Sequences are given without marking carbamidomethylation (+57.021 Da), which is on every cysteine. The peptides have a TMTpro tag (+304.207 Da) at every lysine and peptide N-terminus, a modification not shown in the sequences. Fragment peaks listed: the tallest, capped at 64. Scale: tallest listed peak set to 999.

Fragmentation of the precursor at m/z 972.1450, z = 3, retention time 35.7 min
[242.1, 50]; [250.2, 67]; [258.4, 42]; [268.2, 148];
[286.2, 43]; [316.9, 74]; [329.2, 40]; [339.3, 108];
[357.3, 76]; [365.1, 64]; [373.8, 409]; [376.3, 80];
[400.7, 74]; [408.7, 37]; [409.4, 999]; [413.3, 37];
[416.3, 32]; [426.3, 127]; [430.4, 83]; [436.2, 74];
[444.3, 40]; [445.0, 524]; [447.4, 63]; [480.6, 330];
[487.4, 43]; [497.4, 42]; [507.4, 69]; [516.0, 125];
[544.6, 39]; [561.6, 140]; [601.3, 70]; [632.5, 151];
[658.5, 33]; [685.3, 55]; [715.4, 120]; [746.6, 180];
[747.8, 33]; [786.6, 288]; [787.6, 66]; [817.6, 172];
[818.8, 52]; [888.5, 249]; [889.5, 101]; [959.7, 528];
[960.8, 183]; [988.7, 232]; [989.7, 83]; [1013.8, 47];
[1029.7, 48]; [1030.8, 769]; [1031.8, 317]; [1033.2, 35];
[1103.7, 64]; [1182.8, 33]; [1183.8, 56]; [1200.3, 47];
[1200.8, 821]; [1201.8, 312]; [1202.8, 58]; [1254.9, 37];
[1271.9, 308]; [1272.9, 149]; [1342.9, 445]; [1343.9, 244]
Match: AANANAAAAPSTASVAAPDSDAGGGGGPGTR
Confidence: almost certain, 99%
Modifications: only the fixed ones
Molecular formula: C112[13C]7H193N37[15N]2O46
Monoisotopic mass: 2913.4137 Da
Error: -0.2 ppm
Observed mass: 2913.413 Da
Peak assignments: {"y2-H2O": 258.4, "b1": 376.3, "b6++": 409.4, "y4": 430.4, "b7++": 445.0, "b2": 447.4, "b8++": 480.6, "y5": 487.4, "b9++": 516.0, "b3": 561.6, "b4": 632.5, "y8": 658.5, "y9": 715.4, "b5": 746.6, "b5 isotope": 747.8, "y10": 786.6, "y10 isotope": 787.6, "b6": 817.6, "b6 isotope": 818.8, "b8": 959.7, "b8 isotope": 960.8, "y12": 988.7, "y12 isotope": 989.7, "b9-NH3": 1013.8, "b9": 1030.8, "b9 isotope": 1031.8, "y13": 1103.7, "y14-NH3": 1183.8, "y14": 1200.8, "y14 isotope": 1201.8, "y15": 1271.9, "y15 isotope": 1272.9, "y16": 1342.9, "y16 isotope": 1343.9}

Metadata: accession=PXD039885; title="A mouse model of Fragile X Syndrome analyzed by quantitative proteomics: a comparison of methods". Species sampled: Mus musculus. Conditions of this sample: material: cerebellum; tmt mix: wild type and Fmr1 knockout. Cleavage enzyme: trypsin. Mass spectrometer Orbitrap Eclipse, fragmentation HCD. Fragment m/z values are accurate only to about 0.5.